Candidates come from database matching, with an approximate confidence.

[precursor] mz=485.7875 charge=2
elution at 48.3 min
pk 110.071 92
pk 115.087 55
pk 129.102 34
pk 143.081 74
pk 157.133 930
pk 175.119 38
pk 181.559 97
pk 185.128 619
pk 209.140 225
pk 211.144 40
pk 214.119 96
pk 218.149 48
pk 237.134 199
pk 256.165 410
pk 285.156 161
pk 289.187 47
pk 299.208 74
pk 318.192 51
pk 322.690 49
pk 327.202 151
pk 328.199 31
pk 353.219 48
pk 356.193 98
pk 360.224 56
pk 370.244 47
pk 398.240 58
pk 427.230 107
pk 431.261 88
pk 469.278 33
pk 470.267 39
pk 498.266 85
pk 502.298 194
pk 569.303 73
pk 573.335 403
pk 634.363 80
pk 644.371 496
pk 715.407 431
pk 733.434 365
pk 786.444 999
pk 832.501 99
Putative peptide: AAIAAAAAAAAK
Assignment confidence: high, 99%
Other possibilities: none close
Formula: C42H75N13O13 | Calculated mass: 969.5607 Da | Precursor error: -0.3 ppm | Share of listed intensity explained: 41% | Cleavages seen: 9 of 11 | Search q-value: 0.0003 | Protein match: Large ribosomal subunit protein eL14 (Rpl14-ps1, Q569Z0) | Location: 148-159 | Order not fixed by the main ion series: A11-K12
Identified fragments:
115.087 → a2
129.102 → y1-H2O
143.081 → b2
214.119 → int AAA
218.149 → y2
256.165 → b3
285.156 → int AAAA
289.187 → y3
299.208 → a4
322.690 → y8(2+)
327.202 → b4
360.224 → y4
370.244 → a5
398.240 → b5
431.261 → y5
469.278 → b6
502.298 → y6
573.335 → y7
644.371 → y8
715.407 → y9

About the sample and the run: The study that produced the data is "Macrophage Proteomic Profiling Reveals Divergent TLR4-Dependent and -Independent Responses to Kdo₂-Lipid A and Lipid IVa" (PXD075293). Derived from Mus musculus. Experimental condition: strain: immortalized bone-marrow-derived macrophages (iBMDM); material: cells; genotype: AOAH knockout; treatment: Pam3CSK4 priming then transfected Kdo2-lipid A (double stimulation); time: 6 h priming then 24 h transfection. Protease used: trypsin. The instrument in this experiment was LTQ Orbitrap Elite; ions were fragmented by HCD.